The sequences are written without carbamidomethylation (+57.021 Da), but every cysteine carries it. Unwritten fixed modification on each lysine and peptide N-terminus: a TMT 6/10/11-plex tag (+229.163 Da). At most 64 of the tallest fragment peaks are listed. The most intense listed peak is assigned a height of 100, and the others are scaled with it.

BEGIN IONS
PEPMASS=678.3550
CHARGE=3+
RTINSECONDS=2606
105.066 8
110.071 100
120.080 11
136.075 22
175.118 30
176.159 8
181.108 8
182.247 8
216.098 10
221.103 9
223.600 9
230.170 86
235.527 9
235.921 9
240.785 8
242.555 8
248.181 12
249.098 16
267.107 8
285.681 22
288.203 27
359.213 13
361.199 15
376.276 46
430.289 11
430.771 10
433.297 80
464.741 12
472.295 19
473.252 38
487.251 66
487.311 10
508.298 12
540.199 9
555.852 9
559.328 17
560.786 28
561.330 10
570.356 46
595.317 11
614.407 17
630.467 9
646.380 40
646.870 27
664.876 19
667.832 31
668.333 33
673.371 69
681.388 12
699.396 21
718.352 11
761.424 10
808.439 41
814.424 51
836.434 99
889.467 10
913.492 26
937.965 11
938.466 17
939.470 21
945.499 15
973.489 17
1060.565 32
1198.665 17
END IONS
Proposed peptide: SLENYHFVDEHGK
Reliability: 99%
Close rivals: none
Elemental formula: C86[13C]8H139N21[15N]2O27; Calculated monoisotopic mass: 2032.0420 Da; Precursor error: +0.6 ppm; Intensity explained: 65%; From protein: ENTH domain-containing protein (CLINT1, A0ABI7WVI9); Precursor neutral mass: 2032.043 Da; Order not fixed by the main ion series: S1-L2
Annotation: imm(H) (110.071); b5 (836.434); whole tag (230.170); y2 (433.297); b4 (673.371); b6 2+ (487.251); y5 (814.424); y3 (570.356); y1 (376.276); a5 (808.439); b9 2+ isotope (668.333); y7 (1060.565); b9 2+ (667.832); b7 2+ (560.786); y6 (913.492); imm(Y) (136.075); y3 2+ (285.681); y4 (699.396); b6 (973.489); b3 (559.328); int. EH-H2O (249.098); a6 (945.499); y4-H2O (681.388); imm(F) (120.080); b2 (430.289); int. EH (267.107)

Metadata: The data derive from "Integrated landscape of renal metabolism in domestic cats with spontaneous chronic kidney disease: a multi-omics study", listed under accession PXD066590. Organism: Felis catus. Conditions of this sample: material: kidney cortex. Digest: trypsin. For these measurements the instrument was Orbitrap Fusion Lumos.